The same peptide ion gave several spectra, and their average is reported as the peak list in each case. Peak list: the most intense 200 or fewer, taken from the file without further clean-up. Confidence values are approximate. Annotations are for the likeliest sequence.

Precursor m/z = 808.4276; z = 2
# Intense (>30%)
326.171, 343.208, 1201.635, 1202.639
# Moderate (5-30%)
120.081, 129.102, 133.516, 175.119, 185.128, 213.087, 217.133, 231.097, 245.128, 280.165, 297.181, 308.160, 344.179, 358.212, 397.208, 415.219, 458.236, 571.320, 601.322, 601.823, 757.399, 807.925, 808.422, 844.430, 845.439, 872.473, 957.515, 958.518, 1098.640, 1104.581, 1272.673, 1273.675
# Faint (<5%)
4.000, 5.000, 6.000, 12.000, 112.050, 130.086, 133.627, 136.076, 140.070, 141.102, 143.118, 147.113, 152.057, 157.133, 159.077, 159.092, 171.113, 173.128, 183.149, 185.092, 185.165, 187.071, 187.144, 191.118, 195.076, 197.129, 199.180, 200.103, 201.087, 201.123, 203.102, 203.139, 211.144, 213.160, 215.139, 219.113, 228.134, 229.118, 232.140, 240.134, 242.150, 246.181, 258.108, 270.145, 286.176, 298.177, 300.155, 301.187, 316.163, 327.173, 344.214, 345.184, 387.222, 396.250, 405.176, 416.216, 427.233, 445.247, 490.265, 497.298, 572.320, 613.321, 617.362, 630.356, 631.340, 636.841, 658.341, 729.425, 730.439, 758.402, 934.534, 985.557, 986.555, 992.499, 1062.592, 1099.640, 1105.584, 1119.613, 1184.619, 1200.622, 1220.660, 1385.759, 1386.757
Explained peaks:
m/z 175.119: y1 +R
m/z 343.208: y3 +PA
m/z 458.236: y4 +D
m/z 571.320: y5 +L
m/z 757.399: y6 +W
m/z 844.430: y7 +S
m/z 957.515: y8 +L
m/z 1104.581: y9 +F
m/z 1201.635: y10 +P
m/z 601.322: y10²⁺
m/z 1272.673: y11 +A
m/z 636.841: y11²⁺
m/z 1385.759: y12 +L
m/z 231.097: b2 +ET
m/z 344.179: b3 +L
m/z 415.219: b4 +A
m/z 1184.619: y10-NH3
m/z 213.087: b2-H2O
m/z 326.171: b3-H2O
m/z 397.208: b4-H2O
m/z 203.102: a2
m/z 387.222: a4
m/z 808.422: p²⁺
m/z 157.133: internal-LA-CO
m/z 173.128: internal-LS-CO
m/z 185.128: internal-LA
m/z 187.144: internal-TL-CO
m/z 197.129: internal-TL-H2O
m/z 201.123: internal-LS
m/z 215.139: internal-TL
m/z 217.133: internal-PF-CO
m/z 229.118: internal-LD
m/z 245.128: internal-PF
m/z 286.176: internal-TLA
m/z 316.163: internal-APF
m/z 358.212: internal-PFL
m/z 445.247: internal-PFLS
m/z 120.081: F immonium
m/z 159.092: W immonium
m/z 327.173: b3-H2O+i
m/z 344.214: y3+i
m/z 345.184: b3+i
m/z 416.216: b4+i
m/z 572.320: y5+i
m/z 601.823: y10²⁺+i
m/z 758.402: y6+i
m/z 845.439: y7+i
m/z 958.518: y8+i
m/z 1105.584: y9+i
m/z 1202.639: y10+i
m/z 1273.675: y11+i
m/z 1386.757: y12+i
Call: ETLAPFLSWLDPAR (prob. 99%)
Modifications: none; Bonds covered: 11 of 13; Source protein: Uncharacterized protein YciW (yciW, P76035); Position in protein: 48-61; Protein's organism: Escherichia coli

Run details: The sample was prepared from Escherichia coli. Ions fragmented via HCD.